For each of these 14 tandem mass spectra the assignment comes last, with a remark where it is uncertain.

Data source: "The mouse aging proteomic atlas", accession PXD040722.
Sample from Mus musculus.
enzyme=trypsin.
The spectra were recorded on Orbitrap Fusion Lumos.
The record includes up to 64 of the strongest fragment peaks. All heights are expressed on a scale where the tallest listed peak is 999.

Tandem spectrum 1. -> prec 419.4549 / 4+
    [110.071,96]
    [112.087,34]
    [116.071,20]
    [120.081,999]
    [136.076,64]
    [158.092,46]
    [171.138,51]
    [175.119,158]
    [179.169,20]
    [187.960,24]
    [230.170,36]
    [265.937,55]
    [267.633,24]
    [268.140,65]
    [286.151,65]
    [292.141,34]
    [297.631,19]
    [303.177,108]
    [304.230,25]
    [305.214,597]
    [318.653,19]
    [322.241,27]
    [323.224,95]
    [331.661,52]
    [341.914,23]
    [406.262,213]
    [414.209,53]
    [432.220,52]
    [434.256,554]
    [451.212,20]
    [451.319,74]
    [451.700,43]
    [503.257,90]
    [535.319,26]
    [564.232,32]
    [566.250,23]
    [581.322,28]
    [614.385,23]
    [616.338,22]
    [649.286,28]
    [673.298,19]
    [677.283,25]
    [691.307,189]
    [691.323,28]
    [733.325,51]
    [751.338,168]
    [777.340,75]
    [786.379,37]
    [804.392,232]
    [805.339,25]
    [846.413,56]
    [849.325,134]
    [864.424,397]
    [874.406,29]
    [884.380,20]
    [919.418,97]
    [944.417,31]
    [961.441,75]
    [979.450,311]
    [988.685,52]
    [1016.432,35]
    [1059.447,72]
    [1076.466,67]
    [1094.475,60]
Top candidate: (tmtpro)-EFDDLPLAEQR + a calcium ion in place of two protons (+37.947 Da) (site open), 90%
What each peak is: y1 = 175.12, y2 = 303.18, y3 = 432.22, y4 = 503.26, y5 = 616.34, y8 = 979.45, y9 = 1094.48, b1 = 434.26, b2 = 581.32, b4 = 849.33, y1-NH3 = 158.09, y2-NH3 = 286.15, y3-H2O = 414.21, y8-H2O = 961.44, y9-H2O = 1076.47, a1 = 406.26, imm. R-NH3 = 112.09, imm. F = 120.08, cleaved tag = 305.21

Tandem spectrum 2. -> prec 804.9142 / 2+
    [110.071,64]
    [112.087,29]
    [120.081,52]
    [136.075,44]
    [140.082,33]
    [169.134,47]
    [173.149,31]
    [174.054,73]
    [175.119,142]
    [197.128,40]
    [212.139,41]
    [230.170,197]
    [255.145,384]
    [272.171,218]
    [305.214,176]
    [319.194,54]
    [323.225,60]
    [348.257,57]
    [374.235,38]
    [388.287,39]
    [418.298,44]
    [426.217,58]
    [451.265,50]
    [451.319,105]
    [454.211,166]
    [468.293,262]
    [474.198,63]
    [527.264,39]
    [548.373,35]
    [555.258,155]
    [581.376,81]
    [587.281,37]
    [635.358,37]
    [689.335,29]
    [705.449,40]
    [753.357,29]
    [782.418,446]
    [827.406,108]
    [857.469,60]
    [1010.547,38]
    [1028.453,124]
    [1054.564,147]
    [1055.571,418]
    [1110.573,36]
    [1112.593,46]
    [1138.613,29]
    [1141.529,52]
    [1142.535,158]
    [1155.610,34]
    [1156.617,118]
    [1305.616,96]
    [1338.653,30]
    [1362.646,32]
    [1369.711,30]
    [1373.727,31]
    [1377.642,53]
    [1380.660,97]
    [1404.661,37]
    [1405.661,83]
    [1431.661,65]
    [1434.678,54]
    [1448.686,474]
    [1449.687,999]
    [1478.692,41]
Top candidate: [+304.2071]-C[+45.9877]TPTGW[+31.9898]IPVPR, 40%; something else, 60%
What each peak is: y1 = 175.12, y2 = 272.17, y4 = 468.29, y5 = 581.38, y9 = 1054.56, y10 = 1155.61, b1 = 454.21, b2 = 555.26, b4 = 753.36, b6 = 1028.45, b7 = 1141.53, y2-NH3 = 255.15, y4-NH3 = 451.27, y6-NH3 = 782.42, a1 = 426.22, a2 = 527.26, int PTGW[+31.9898] = 474.20, int PTGW[+31.9898]I = 587.28, imm. R-NH3 = 112.09, cleaved tag = 305.21

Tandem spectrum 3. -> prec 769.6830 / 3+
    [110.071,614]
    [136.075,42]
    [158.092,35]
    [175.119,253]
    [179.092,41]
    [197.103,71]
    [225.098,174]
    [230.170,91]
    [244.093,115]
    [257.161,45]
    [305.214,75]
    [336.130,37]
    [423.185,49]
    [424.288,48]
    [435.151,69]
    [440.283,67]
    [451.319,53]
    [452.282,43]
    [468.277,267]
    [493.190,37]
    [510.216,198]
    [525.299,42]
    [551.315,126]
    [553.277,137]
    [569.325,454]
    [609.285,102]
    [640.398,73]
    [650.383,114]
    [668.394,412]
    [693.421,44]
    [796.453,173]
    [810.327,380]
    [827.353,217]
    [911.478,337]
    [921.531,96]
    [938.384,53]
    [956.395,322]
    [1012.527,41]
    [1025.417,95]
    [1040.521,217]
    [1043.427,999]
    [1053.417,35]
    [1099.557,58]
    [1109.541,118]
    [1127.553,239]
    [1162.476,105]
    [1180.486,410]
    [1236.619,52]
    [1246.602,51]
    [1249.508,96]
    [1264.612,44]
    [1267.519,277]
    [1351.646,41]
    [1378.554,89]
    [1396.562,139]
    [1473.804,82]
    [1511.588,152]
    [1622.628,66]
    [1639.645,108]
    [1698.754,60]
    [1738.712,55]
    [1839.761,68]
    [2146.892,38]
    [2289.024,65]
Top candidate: [+304.2071]-YTVQDESHSEW[+31.9898]VSC[+45.9877]VR, 40%; something else, 60%
What each peak is: y1 = 175.12, y3 = 423.19, y4 = 510.22, y5 = 609.29, y6 = 827.35, y7 = 956.40, y8 = 1043.43, y9 = 1180.49, y10 = 1267.52, y11 = 1396.56, y12 = 1511.59, y13 = 1639.65, y14 = 1738.71, y15 = 1839.76, b1 = 468.28, b2 = 569.33, b3 = 668.39, b4 = 796.45, b5 = 911.48, b6 = 1040.52, b7 = 1127.55, b8 = 1264.61, b9 = 1351.65, b11 = 1698.75, y1-NH3 = 158.09, y2-NH3 = 257.16, y4-NH3 = 493.19, y6-NH3 = 810.33, y7-H2O = 938.38, y8-H2O = 1025.42, y9-H2O = 1162.48, y10-H2O = 1249.51, y11-H2O = 1378.55, y13-NH3 = 1622.63, b2-H2O = 551.32, b3-H2O = 650.38, b7-H2O = 1109.54, b8-H2O = 1246.60, a1 = 440.28, a3 = 640.40, a6 = 1012.53, a7 = 1099.56, a8 = 1236.62, int SH-CO = 197.10, int SH = 225.10, int QD = 244.09, int SEW[+31.9898] = 435.15, imm. H = 110.07, imm. Y = 136.08, cleaved tag = 305.21

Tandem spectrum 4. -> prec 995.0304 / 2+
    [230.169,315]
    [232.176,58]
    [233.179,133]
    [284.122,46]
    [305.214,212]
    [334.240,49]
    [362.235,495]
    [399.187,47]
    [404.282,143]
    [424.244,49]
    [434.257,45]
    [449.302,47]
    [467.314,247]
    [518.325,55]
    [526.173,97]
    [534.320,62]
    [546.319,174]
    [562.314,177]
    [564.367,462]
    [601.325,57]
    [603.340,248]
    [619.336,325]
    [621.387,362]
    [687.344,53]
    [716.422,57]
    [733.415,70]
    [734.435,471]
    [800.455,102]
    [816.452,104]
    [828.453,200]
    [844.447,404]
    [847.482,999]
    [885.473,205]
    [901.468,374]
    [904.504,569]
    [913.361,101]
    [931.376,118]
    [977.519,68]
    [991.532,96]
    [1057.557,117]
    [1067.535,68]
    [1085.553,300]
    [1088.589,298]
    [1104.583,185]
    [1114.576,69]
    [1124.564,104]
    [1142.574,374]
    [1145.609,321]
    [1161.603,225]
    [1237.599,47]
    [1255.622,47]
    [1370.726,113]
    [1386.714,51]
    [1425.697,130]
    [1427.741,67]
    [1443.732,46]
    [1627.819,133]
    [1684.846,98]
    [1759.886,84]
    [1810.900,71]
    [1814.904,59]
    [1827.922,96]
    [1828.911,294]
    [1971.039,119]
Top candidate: (tmtpro)-GP(ox)SGPQGPSGP(ox)P(ox)GP(ox)K(tmtpro), 65%; something else, 35%
What each peak is: y2 = 564.37, y3 = 621.39, y4 = 734.44, y5 = 847.48, y6 = 904.50, y7 = 991.53, y8 = 1088.59, y9 = 1145.61, y11 = 1370.73, y12 = 1427.74, y14 = 1627.82, b1 = 362.24, b3 = 562.31, b4 = 619.34, b6 = 844.45, b7 = 901.47, b9 = 1085.55, b10 = 1142.57, b11 = 1255.62, b13 = 1425.70, y4-H2O = 716.42, b4-H2O = 601.33, b9-H2O = 1067.54, b10-H2O = 1124.56, b11-H2O = 1237.60, a1 = 334.24, a3 = 534.32, a6 = 816.45, a9 = 1057.56, a10 = 1114.58, int GP(ox)P(ox) = 284.12, cleaved tag = 305.21

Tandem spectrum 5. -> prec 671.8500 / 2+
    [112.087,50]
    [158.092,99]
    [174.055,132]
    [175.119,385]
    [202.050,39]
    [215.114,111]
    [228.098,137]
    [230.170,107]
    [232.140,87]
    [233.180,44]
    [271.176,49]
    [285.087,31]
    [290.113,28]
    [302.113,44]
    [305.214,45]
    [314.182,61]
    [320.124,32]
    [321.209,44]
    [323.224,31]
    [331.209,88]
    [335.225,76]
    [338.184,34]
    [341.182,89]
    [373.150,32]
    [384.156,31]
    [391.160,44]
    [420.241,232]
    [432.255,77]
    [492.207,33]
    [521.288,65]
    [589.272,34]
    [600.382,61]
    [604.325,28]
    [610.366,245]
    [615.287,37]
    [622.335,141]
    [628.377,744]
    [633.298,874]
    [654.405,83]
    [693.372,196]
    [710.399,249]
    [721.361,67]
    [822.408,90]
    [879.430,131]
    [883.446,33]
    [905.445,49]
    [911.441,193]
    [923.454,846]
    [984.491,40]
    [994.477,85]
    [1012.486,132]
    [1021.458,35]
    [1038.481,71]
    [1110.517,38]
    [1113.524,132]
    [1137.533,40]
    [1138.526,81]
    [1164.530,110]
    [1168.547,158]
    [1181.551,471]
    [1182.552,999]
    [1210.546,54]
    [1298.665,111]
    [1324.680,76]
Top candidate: (tmtpro)-DTTAW(diox)TVGR, 90%
Matched intensity: 47%
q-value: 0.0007
Order not shown by the fragments: none
What each peak is: y1 = 175.12, y2 = 232.14, y3 = 331.21, y4 = 432.26, y6 = 721.36, y7 = 822.41, y8 = 923.45, b1 = 420.24, b2 = 521.29, b3 = 622.34, b4 = 693.37, b5 = 911.44, b6 = 1012.49, y1-NH3 = 158.09, y2-NH3 = 215.11, y3-NH3 = 314.18, y5-NH3 = 633.30, y8-H2O = 905.45, b3-H2O = 604.33, b6-H2O = 994.48, a5 = 883.45, a6 = 984.49, int AW(diox) = 290.11, int W(diox)T-H2O = 302.11, int W(diox)T = 320.12, int TAW(diox)-H2O = 373.15, int TAW(diox) = 391.16, int TTAW(diox) = 492.21, imm. R-NH3 = 112.09, cleaved tag = 305.21

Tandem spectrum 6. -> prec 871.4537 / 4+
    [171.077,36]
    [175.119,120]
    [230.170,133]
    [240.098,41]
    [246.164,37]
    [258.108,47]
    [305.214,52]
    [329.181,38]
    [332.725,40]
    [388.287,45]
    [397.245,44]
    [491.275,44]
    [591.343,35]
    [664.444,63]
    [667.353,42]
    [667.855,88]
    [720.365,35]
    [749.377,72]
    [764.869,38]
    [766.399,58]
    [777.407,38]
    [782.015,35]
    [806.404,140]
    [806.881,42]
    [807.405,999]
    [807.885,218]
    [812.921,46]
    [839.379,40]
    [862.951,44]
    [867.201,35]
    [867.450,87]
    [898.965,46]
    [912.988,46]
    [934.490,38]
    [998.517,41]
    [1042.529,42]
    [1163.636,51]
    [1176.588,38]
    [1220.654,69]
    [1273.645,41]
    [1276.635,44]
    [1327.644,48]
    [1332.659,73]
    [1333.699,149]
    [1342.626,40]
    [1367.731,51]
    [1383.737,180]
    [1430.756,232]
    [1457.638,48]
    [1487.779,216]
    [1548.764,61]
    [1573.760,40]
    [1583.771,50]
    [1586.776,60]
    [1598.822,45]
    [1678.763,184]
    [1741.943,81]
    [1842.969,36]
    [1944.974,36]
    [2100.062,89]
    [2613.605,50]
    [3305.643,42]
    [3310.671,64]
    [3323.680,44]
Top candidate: unidentified

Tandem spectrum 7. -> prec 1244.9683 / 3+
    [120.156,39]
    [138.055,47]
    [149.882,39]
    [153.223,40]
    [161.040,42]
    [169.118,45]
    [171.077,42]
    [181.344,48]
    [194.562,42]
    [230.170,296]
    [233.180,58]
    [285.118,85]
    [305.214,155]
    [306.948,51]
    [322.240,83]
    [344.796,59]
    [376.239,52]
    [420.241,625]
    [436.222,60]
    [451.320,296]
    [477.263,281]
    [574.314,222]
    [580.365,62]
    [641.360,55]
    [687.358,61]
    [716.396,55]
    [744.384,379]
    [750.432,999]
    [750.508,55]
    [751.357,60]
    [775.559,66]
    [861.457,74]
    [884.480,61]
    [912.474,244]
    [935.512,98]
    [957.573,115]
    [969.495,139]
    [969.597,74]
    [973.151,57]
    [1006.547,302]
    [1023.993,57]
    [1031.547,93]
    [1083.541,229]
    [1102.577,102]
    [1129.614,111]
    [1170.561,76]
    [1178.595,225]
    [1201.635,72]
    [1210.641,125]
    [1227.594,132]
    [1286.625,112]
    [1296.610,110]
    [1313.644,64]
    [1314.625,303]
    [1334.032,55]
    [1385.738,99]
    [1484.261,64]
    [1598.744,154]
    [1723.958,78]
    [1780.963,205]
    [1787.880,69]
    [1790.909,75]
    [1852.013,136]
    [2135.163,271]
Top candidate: (tmtpro)-DGPP(ox)GPAGNSGSP(ox)GNP(ox)GIAGP(ox)K(tmtpro)GDAGQP(ox)GEK(tmtpro), 75%; something else, 25%
What each peak is: y1 = 451.32, y2 = 580.37, y4 = 750.43, y6 = 935.51, y7 = 1006.55, y9 = 1178.60, y11 = 1723.96, y12 = 1780.96, y13 = 1852.01, y16 = 2135.16, b1 = 420.24, b2 = 477.26, b3 = 574.31, b4 = 687.36, b5 = 744.38, b7 = 912.47, b8 = 969.50, b9 = 1083.54, b10 = 1170.56, b11 = 1227.59, b12 = 1314.63, b15 = 1598.74, y5-NH3 = 861.46, y19-NH3++ = 1201.64, b12-H2O = 1296.61, a7 = 884.48, a12 = 1286.63, int P(ox)G = 171.08, int P(ox)GN = 285.12, int PP(ox)GPA = 436.22, cleaved tag = 305.21

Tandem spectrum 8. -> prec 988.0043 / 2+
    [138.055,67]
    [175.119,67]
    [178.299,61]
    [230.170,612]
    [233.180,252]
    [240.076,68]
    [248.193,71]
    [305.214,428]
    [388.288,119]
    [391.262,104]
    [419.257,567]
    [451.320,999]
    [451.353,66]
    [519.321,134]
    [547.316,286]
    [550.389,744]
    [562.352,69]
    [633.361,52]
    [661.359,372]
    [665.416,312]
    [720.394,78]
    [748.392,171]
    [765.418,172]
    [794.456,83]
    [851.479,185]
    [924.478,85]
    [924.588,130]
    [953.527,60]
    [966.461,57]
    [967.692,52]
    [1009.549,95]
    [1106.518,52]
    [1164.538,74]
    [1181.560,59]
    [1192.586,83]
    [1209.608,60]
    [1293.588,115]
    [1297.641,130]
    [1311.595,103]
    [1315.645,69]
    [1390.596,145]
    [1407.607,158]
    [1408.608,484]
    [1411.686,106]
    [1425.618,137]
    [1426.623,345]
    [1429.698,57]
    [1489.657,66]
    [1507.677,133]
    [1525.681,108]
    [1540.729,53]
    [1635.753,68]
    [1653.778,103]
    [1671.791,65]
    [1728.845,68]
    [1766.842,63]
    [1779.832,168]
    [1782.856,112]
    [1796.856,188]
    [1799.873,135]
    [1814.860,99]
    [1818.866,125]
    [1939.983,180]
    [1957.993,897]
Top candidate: (tmtpro)-NQNSW(diox)GTGEDVK(tmtpro), 90%
Matched intensity: 45%
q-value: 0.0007
Order not shown by the fragments: G6-T7
What each peak is: y1 = 451.32, y2 = 550.39, y3 = 665.42, y4 = 794.46, y5 = 851.48, y7 = 1009.55, b1 = 419.26, b2 = 547.32, b3 = 661.36, b4 = 748.39, b5 = 966.46, b8 = 1181.56, b10 = 1425.62, y8-H2O = 1209.61, b7-H2O = 1106.52, b10-H2O = 1407.61, a1 = 391.26, a2 = 519.32, a3 = 633.36, a4 = 720.39, cleaved tag = 305.21

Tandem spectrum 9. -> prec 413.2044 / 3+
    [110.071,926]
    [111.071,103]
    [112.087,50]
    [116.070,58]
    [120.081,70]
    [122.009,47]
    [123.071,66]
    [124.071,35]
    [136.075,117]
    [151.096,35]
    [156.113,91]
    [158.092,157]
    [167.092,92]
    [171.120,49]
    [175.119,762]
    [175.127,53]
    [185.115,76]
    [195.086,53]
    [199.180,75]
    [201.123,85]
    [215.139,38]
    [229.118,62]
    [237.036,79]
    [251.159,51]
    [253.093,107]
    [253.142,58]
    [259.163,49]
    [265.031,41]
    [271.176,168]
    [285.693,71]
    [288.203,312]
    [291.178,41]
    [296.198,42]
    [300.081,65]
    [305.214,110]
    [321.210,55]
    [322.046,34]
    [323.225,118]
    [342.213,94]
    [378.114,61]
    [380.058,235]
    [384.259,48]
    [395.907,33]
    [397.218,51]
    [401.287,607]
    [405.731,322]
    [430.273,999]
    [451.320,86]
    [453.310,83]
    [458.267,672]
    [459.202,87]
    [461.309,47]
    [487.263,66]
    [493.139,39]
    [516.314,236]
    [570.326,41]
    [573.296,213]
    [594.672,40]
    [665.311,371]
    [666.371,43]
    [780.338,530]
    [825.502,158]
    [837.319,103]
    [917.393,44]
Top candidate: [+304.2071]-H[+15.9949]DC[+45.9877]DLLR, 40%; something else, 60%
What each peak is: y1 = 175.12, y2 = 288.20, y3 = 401.29, y4 = 516.31, y5 = 665.31, y6 = 780.34, b1 = 458.27, b2 = 573.30, b4 = 837.32, y1-NH3 = 158.09, y2-NH3 = 271.18, y3-NH3 = 384.26, a1 = 430.27, int DL-CO = 201.12, int DL = 229.12, int DC[+45.9877]-CO = 237.04, int DC[+45.9877] = 265.03, int C[+45.9877]DL = 378.11, int DC[+45.9877]D = 380.06, int DC[+45.9877]DL = 493.14, imm. H = 110.07, imm. R-NH3 = 112.09, cleaved tag = 305.21

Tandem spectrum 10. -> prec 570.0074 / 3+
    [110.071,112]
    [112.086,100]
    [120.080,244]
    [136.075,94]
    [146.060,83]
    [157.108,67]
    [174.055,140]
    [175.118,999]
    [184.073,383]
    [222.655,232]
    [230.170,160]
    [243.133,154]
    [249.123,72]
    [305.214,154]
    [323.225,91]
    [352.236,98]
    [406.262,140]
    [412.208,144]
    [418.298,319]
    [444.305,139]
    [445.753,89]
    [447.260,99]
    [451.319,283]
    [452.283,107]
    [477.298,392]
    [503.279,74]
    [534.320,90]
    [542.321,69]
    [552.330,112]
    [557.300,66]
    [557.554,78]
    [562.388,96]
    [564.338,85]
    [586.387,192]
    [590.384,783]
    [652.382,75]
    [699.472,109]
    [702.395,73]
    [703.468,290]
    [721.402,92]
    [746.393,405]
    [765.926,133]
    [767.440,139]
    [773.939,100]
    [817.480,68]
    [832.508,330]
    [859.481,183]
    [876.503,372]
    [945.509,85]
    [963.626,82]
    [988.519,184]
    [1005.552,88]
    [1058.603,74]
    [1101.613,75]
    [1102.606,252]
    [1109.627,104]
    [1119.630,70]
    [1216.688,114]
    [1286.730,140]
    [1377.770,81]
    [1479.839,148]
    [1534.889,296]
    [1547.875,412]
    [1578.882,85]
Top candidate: (tmtpro)-TALLELW(kyn)ELRR, 90%
Matched intensity: 50%
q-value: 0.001
Order not shown by the fragments: L6-E8
What each peak is: y1 = 175.12, y3 = 444.31, y3++ = 222.66, y6 = 876.50, y7 = 1005.55, y7++ = 503.28, b1 = 406.26, b2 = 477.30, b3 = 590.38, b4 = 703.47, b5 = 832.51, b9 = 1377.77, b10++ = 767.44, y1-H2O = 157.11, y5-NH3 = 746.39, y6-NH3 = 859.48, y7-NH3 = 988.52, y8-NH3 = 1101.61, a3 = 562.39, p-NH3+++ = 564.34, int LE = 243.13, imm. R-NH3 = 112.09, cleaved tag = 305.21

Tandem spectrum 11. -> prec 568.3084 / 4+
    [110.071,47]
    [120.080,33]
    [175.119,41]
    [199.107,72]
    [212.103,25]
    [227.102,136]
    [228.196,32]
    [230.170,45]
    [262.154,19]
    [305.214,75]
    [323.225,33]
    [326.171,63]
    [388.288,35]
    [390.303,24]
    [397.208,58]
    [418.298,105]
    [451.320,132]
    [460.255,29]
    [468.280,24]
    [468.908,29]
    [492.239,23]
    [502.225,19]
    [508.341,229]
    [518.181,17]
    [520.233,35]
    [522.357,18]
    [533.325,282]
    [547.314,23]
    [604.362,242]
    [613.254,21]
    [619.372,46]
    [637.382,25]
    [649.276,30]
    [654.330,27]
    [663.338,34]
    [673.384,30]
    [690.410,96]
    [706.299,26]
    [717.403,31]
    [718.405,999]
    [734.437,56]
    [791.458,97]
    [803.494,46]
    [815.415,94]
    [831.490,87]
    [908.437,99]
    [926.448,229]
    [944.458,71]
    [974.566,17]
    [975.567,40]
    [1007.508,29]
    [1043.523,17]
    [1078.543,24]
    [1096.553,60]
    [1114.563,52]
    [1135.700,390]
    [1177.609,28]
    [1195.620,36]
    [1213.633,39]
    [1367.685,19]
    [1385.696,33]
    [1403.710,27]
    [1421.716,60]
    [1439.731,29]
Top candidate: (tmtpro)-LDANIPEVAVEGPEGK(tmtpro) with an aluminium ion in place of three protons (+23.958 Da); the site is not settled, 90%
What each peak is: y1 = 451.32, y2 = 508.34, y3 = 637.38, y4 = 734.44, y5 = 791.46, y6 = 944.46, y7 = 1043.52, y8 = 1114.56, y9 = 1213.63, y11 = 1439.73, b1 = 418.30, b2 = 533.33, b3 = 604.36, b4 = 718.41, b5 = 831.49, y3-H2O = 619.37, y4-NH3 = 717.40, y6-H2O = 926.45, y8-H2O = 1096.55, y9-H2O = 1195.62, y11-H2O = 1421.72, a1 = 390.30, a4 = 690.41, a5 = 803.49, int PE-CO = 199.11, int PE = 227.10, int PEV = 326.17, int PEVA = 397.21, int PEVAVE(al) = 649.28, cleaved tag = 305.21

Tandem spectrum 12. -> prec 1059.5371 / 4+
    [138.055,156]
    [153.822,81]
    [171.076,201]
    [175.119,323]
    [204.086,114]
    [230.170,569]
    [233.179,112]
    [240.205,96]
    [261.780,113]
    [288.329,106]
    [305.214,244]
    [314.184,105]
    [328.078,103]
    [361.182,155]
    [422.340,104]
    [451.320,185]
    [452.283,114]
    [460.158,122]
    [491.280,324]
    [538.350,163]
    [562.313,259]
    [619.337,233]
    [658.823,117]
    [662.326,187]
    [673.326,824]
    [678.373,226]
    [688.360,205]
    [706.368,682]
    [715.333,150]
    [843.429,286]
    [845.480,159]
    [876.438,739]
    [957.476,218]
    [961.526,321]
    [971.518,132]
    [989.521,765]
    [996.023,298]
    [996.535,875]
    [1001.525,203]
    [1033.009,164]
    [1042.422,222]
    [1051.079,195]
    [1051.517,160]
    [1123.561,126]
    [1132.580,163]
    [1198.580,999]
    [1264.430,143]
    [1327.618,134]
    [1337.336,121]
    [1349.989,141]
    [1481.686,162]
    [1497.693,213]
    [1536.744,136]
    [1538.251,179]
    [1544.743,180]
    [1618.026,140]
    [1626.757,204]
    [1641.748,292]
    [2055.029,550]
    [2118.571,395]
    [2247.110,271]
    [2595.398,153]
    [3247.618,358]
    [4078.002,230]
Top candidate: (tmtpro)-GEAGSP(ox)GIP(ox)GPK(tmtpro)GEDGK(tmtpro)DGSP(ox)GEP(ox)GANGLP(ox)GAAGER, 35%; something else, 65%
What each peak is: y1 = 175.12, y3 = 361.18, y7 = 673.33, y9 = 843.43, y10 = 957.48, y13 = 1198.58, y14 = 1327.62, y16 = 1497.69, y18 = 1641.75, y21++ = 1123.56, b2 = 491.28, b3 = 562.31, b4 = 619.34, b5 = 706.37, b7 = 876.44, b8 = 989.52, b5-H2O = 688.36, b8-H2O = 971.52, a5 = 678.37, a8 = 961.53, int P(ox)G = 171.08, cleaved tag = 305.21

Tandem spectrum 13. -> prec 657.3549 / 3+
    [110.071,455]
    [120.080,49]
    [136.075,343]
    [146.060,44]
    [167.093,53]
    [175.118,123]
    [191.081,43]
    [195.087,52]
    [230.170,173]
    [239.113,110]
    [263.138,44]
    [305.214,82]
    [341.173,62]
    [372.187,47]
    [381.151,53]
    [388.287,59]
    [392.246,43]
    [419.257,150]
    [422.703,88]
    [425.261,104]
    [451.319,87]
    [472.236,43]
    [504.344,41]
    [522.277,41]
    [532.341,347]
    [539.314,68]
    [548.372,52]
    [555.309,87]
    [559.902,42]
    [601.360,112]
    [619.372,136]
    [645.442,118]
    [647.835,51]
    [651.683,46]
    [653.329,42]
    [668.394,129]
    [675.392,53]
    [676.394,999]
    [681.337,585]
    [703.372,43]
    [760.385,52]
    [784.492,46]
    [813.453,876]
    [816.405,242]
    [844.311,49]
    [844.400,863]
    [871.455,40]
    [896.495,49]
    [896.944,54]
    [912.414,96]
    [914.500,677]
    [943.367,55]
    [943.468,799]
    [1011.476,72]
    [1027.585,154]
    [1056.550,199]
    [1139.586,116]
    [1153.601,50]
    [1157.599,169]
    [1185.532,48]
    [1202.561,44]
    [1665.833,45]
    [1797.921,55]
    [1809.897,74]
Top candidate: [+304.2071]-NIC[+45.9877]YVITHGD[-18.0106]AK[+304.2071], 35%; something else, 65%
What each peak is: y1 = 451.32, y3 = 619.37, y4 = 676.39, y5 = 813.45, y6 = 914.50, y7 = 1027.59, b1 = 419.26, b2 = 532.34, b3 = 681.34, b4 = 844.40, b5 = 943.47, b6 = 1056.55, b7 = 1157.60, b8++ = 647.84, y3-H2O = 601.36, y6-H2O = 896.50, b7-H2O = 1139.59, a2 = 504.34, a4 = 816.41, p-NH3+++ = 651.68, int HG-CO = 167.09, int HG = 195.09, int TH = 239.11, int YV = 263.14, imm. H = 110.07, imm. Y = 136.08, cleaved tag = 305.21

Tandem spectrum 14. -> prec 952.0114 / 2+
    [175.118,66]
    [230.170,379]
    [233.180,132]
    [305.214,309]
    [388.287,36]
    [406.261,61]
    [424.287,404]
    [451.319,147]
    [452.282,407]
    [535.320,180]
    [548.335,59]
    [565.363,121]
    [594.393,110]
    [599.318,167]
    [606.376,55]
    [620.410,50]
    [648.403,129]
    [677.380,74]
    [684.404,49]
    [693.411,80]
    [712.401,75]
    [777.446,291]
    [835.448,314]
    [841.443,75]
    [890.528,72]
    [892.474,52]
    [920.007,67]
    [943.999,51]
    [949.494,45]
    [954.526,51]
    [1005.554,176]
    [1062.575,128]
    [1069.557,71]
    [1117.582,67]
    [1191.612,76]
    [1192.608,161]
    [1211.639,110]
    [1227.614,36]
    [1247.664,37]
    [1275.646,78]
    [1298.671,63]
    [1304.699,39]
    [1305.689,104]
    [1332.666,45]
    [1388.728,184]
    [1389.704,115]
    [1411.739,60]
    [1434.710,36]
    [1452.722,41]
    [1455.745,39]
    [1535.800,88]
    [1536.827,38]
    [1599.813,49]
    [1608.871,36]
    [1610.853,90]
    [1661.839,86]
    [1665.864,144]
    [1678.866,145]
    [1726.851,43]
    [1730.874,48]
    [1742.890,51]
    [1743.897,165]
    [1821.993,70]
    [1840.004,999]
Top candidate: (tmtpro)-FM(ox)IELDGTE(-h2o)NK(tmtpro), 70%; (tmtpro)-FM(ox)IELDGT(-h2o)ENK(tmtpro), 20%
What each peak is under the best match: y1 = 451.32, y2 = 565.36, y4 = 777.45, y6 = 949.49, y7 = 1062.58, y8 = 1191.61, y9 = 1304.70, b1 = 452.28, b2 = 599.32, b3 = 712.40, b4 = 841.44, b5 = 954.53, b6 = 1069.56, b8 = 1227.61, y2-NH3 = 548.34, b2-CH4SO = 535.32, b3-CH4SO = 648.40, b5-CH4SO = 890.53, b6-CH4SO = 1005.55, a1 = 424.29, a3 = 684.40, p-CH4SO++ = 920.01, cleaved tag = 305.21